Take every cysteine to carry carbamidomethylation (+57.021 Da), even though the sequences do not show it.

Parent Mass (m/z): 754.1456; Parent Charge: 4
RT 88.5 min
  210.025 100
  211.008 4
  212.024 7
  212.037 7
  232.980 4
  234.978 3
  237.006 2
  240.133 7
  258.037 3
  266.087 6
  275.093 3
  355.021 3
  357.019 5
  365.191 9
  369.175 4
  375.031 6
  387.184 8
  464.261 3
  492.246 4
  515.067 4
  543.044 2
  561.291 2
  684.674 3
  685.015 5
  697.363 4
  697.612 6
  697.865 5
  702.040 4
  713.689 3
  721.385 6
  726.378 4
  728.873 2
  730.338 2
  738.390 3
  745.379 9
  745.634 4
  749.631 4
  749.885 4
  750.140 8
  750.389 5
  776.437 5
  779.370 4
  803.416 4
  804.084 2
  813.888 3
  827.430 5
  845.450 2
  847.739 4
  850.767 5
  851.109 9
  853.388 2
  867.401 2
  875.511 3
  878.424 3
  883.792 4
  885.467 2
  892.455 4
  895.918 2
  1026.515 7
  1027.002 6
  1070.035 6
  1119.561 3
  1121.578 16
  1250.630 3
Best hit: LNHVAAGLVSPSLKSDTSSKEIEEAM(ox)KR
Assignment confidence: fairly confident, 90%
PTMs: oxidation on M26; Precursor error: -0.6 ppm; Cleavages seen: 10 of 27; Neutral mass: 3012.553 Da; Order not shown by the fragments: L1-N2, G7-L8, P11-K14, S15-E21, E23-R28
Peak annotations:
y6 779.370
y7 +I 892.455
y14++ 813.888
y18++ 1026.515
y18+++ 684.674
y19++ +S 1070.035
y19+++ 713.689
y20++ +V 1119.561
y22+++ +GL 803.416
y24+++ +AA 850.767
y25+++ +V 883.792
y26++++ +H 697.363
b3 +LNH 365.191
b4 +V 464.261
b8 776.437
b9 +V 875.511
precursor-H2O++++ 749.631
precursor-NH3++++ 749.885
y26++++ isotope 697.612
y26++++ 2nd isotope 697.865
precursor-NH3++++ isotope 750.140
precursor-NH3++++ 2nd isotope 750.389
y24+++ isotope 851.109

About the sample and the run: Species listed for the study: Homo sapiens and Mus musculus. For digestion, trypsin was used. Data acquired on Q Exactive.